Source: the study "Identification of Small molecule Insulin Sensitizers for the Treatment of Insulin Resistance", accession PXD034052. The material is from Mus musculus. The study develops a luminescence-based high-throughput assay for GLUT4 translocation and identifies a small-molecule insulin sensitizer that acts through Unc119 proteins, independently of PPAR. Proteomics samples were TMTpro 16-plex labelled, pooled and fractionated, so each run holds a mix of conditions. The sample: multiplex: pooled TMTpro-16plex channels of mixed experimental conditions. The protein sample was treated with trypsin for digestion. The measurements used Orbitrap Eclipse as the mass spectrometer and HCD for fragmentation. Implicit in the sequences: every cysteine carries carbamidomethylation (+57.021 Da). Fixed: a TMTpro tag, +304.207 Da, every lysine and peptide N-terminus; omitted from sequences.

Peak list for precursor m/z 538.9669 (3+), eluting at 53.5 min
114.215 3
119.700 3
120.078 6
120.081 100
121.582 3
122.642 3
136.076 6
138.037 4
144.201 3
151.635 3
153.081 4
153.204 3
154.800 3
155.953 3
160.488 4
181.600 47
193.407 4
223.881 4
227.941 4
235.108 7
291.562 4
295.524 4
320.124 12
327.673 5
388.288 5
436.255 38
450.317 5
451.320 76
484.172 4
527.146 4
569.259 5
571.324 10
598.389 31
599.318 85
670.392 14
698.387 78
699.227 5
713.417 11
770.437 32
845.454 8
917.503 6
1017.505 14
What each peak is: 451.320 = y1, 598.389 = y2, 713.417 = y3, 770.437 = y4, 917.503 = y5, 436.255 = b1, 599.318 = b2, 698.387 = b3, 845.454 = b4, 1017.505 = b6, 571.324 = a2, 670.392 = a3, 320.124 = internal FGD, 120.081 = immonium F, 136.076 = immonium Y
Candidates:
* MYVFGDFK	high
Modified residues: only the fixed ones
Monoisotopic mass: 1613.8773 Da
Precursor error: +1.0 ppm
Explained intensity: 77%
Bond coverage: 7 of 7
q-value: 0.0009
Species: Mus musculus